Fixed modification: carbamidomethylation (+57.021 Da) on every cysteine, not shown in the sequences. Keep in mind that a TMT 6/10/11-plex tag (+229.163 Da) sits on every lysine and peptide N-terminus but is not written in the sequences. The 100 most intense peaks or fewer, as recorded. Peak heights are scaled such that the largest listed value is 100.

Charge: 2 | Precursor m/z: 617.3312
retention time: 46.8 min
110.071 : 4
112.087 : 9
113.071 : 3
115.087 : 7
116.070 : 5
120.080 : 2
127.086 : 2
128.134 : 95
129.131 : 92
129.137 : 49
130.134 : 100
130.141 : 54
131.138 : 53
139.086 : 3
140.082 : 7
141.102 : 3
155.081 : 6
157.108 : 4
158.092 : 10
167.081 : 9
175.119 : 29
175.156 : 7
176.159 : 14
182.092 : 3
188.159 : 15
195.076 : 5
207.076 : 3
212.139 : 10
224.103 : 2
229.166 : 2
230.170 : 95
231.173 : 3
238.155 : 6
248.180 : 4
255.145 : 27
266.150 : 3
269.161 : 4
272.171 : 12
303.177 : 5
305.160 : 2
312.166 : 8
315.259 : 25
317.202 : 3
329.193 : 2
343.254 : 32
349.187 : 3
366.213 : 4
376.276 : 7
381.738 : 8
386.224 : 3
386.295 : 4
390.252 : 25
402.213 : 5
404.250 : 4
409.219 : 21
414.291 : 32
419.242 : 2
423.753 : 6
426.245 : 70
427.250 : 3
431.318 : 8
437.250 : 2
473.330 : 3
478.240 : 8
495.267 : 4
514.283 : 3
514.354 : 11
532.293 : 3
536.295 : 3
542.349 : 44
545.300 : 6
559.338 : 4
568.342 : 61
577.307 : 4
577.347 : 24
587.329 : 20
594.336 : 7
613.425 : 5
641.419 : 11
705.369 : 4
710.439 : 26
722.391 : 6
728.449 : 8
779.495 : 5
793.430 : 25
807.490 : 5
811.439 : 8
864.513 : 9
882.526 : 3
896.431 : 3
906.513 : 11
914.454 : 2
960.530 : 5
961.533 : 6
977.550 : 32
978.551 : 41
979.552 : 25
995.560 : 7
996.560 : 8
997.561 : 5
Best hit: IAQVS(+79.97)PGPR
Confidence: very strong, 99%
Runners-up: n/a
Mods: phosphorylation on S5; Chemical formula: C48[13C]4H90N14[15N]O17P; Source protein: Inner centromere protein (INCENP, Q9NQS7); Location: 259-267; Taxon: Homo sapiens; Stretches of unproven order: none
Fragment ions: imm(R-NH3) 112.087 | int(PG-CO) 127.086 | reporter ion 128.134 | reporter ion 129.131 | reporter ion 129.137 | reporter ion 130.134 | reporter ion 130.141 | reporter ion 131.138 | int(PG) 155.081 | y1-H2O 157.108 | y1-NH3 158.092 | y1 175.119 | intact tag 230.170 | intact tag M+1 231.173 | y2-NH3 255.145 | y2 272.171 | y3-NH3 312.166 | a1 315.259 | y3 329.193 | b1 343.254 | a2 386.295 | y4-NH3 409.219 | b2 414.291 | y4 426.245 | y4 M+1 427.250 | y5-H3PO4 495.267 | a3 514.354 | b3 542.349 | precursor-H3PO4²⁺ 568.342 | y6-H3PO4 594.336 | a4 613.425 | b4 641.419 | b5-H3PO4 710.439 | y7-H3PO4 722.391 | y8-H3PO4 793.430 | b6-H3PO4 807.490 | b7-H3PO4 864.513

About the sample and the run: Origin (species): Homo sapiens. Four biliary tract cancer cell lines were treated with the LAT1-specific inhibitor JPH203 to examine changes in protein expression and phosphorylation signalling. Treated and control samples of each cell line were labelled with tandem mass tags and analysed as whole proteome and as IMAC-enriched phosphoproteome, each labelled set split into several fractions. Sample details: strain: KKU-213; material: biliary tract cancer cells; extract: IMAC phosphopeptide enrichment. Enzyme used for proteolysis: trypsin. The spectra were recorded on Q Exactive.